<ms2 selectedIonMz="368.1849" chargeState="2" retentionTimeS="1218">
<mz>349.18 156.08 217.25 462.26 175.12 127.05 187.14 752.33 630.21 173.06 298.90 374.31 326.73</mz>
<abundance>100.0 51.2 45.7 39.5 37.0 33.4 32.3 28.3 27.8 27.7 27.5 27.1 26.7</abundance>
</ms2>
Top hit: GDTISSR (98%)
Modified residues: none | Theoretical neutral mass: 734.3559 Da | Explained intensity: 40% | Cleavage: one end was not made by the enzyme | Order not fixed by the main ion series: G1-D2
Fragment assignments: b2 173.06, y1 175.12, y3 349.18, y4 462.26

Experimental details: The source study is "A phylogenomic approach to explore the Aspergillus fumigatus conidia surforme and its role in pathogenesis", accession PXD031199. The sample: material: conidial surface peptides (trypsin shaving); medium: potato dextrose agar. Protease: trypsin. Acquisition instrument: Q Exactive HF.